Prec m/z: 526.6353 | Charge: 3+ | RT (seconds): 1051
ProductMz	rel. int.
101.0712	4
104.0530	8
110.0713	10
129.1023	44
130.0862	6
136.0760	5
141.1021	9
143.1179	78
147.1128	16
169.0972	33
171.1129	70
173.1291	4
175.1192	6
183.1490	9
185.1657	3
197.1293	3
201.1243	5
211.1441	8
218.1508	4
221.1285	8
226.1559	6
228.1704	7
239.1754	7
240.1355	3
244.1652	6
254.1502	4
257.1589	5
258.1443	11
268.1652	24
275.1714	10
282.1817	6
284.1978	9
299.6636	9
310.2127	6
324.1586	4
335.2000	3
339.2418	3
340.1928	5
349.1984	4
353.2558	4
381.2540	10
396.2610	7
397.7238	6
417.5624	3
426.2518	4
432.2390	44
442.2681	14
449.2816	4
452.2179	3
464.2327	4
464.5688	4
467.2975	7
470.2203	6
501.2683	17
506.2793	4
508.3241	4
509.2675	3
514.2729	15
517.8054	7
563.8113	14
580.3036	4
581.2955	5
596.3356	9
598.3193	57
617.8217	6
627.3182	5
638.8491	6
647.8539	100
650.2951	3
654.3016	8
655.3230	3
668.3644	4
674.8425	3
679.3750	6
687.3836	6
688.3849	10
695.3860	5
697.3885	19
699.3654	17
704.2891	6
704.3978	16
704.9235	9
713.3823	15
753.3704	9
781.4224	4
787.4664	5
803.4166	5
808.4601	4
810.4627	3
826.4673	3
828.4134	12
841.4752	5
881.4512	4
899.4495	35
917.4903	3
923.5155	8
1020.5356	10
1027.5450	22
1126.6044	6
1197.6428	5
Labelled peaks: 147.11 y1 +K | 275.17 y2 +Q | 501.27 y4 +PE | 598.32 y5 +P | 299.66 y5^2 | 699.37 y6 +T | 828.41 y7 +E | 899.45 y8 +A | 1027.55 y9 +K | 514.27 y9^2 | 1126.60 y10 +V | 563.81 y10^2 | 1197.64 y11 +A | 647.85 y12^2 +P | 432.24 y12^3 | 704.40 y13^2 +L | 171.11 b2 +AV | 284.20 b3 +L | 381.25 b4 +P | 129.10 y1-H2O | 130.09 y1-NH3 | 257.16 y2-H2O | 258.14 y2-NH3 | 580.30 y5-H2O | 581.30 y5-NH3 | 881.45 y8-H2O | 638.85 y12-H2O^2 | 695.39 y13-H2O^2 | 143.12 a2 | 353.26 a4 | 141.10 internal PA-CO | 169.10 internal PA | 183.15 internal LP-CO | 211.14 internal LP | 228.17 internal VK | 268.17 internal PAV | 282.18 internal LPA | 310.21 internal VLP | 396.26 internal PAVK | 452.22 internal PPEQ | 467.30 internal PAVKA | 101.07 imm Q
Hits:
1) AVLPAVKAETPPEQK [near certain]
Modifications: none
Error: +1.0 ppm
Intensity explained: 70%
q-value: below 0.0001
Species: Akkermansia muciniphila

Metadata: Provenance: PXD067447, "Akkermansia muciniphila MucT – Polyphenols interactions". Sample species: Akkermansia muciniphila ATCC BAA-835. Experimental condition: strain: MucT (ATCC BAA-835); material: cells; medium: basal medium; treatment: vehicle control; time: 21 h. Enzyme: trypsin. MS instrument: Orbitrap Exploris 480 | fragmentation: HCD.